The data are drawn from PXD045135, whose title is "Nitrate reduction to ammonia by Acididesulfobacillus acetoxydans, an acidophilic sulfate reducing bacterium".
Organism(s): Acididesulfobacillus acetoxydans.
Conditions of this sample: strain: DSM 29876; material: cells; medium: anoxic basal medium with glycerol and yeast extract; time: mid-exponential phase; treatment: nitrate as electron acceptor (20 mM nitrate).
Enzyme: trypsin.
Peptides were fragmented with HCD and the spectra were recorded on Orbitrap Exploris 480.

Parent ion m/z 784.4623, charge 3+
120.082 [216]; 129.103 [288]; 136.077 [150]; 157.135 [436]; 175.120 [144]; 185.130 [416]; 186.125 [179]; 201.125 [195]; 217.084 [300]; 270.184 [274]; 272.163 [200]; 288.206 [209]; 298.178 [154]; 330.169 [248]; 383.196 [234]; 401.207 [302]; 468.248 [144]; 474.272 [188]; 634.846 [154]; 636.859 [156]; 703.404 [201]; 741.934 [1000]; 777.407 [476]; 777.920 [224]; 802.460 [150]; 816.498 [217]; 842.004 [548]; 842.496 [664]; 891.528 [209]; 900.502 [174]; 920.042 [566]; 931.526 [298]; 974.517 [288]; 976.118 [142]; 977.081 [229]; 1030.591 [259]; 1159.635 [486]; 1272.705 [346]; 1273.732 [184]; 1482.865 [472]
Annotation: b(3) +GLV (270.18), y(1)-H2O (129.10)
Best candidate: GLVAVVATLLPVSGATTPVSGQSVK
How sure: 60%
Alternatives: none
Looks chimeric with: ALSELGVLSPLLEVDLTKGEIR/3 at m/z 784.79, with y(1) (175.12), b(2) (185.13), b(3) (272.16), y(2) (288.21), y(7) (816.50), y(8) (931.53), y(9) (1030.59), y(10) (1159.64)